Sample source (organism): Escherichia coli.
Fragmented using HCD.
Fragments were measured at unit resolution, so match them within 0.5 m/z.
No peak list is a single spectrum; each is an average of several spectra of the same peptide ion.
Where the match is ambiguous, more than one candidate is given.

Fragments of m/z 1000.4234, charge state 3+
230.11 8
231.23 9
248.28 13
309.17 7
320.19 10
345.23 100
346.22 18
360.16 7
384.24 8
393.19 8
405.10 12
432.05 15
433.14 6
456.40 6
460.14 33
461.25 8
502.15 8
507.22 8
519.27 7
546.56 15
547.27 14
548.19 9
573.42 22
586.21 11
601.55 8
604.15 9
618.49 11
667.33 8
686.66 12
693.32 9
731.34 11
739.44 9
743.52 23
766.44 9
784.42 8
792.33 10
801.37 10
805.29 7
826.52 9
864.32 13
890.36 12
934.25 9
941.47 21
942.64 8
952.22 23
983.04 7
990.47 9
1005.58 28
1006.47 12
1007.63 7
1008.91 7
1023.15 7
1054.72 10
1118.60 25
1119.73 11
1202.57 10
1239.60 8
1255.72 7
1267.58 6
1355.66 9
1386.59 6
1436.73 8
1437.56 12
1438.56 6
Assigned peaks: 248.28 [y2+] | 345.23 [y3+] | 460.14 [y4+] | 573.42 [y5+] | 743.52 [y7+] | 1005.58 [y9+] | 1118.60 [y10+] | 1436.73 [y13+] | 230.11 [b3+] | 784.42 [b8+] | 941.47 [b18++] | 384.24 [b5-NH3+] | 547.27 [b6-NH3+] | 766.44 [b8-H2O+] | 461.25 [y4+ 13C] | 1006.47 [y9+ 13C] | 1119.73 [y10+ 13C]
Likeliest peptide: GGDGNYGYN(deam)AATEEYGNM(ox)IDM(ox)GILDPTK (confidence 0.40); or GGDGNYGYNAATEEYGN(deam)M(ox)IDM(ox)GILDPTK (confidence 0.25); or GGDGN(deam)YGYNAATEEYGNM(ox)IDM(ox)GILDPTK (confidence 0.25)
Localization is not certain.